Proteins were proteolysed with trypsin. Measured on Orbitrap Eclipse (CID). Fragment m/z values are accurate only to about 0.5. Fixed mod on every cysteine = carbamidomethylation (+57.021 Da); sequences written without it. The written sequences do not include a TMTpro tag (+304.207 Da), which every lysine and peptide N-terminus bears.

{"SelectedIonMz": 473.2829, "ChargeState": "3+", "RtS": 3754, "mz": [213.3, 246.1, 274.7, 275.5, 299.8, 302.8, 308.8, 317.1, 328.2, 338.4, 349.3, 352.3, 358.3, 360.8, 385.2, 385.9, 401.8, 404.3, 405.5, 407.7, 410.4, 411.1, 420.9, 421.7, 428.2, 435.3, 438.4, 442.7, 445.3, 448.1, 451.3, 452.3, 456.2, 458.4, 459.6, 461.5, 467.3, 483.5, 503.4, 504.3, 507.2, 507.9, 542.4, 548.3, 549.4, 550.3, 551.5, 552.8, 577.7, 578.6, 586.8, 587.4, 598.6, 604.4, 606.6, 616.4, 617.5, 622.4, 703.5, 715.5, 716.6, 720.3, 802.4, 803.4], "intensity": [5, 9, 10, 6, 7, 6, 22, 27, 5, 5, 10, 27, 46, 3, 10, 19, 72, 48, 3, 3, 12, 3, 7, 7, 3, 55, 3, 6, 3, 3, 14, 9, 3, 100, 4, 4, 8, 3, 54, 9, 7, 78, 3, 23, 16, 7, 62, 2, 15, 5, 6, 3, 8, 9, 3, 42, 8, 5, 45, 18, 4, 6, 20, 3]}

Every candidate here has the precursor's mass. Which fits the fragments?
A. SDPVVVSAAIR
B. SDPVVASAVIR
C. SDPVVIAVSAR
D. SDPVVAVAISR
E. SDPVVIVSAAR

E
Series b and y, matched ions: 10 for A, 11 for B, 12 for C, 10 for D and 14 for E.

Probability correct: 0.99
Matched peaks:
458.4	b6(2+)
507.9	b7(2+)
401.8	b5(2+)
551.5	b8(2+)
503.4	y5
404.3	y4
358.3	y7(2+)
703.5	b4
616.4	y6
317.1	y3
308.8	y6(2+)
802.4	b5
715.5	y7
349.3	y7-H2O(2+)
504.3	y5 M+1
604.4	b3
246.1	y2
467.3	precursor-H2O(3+)
617.5	y6 M+1
507.2	b2
622.4	b10(2+)
716.6	y7 M+1
803.4	b5 M+1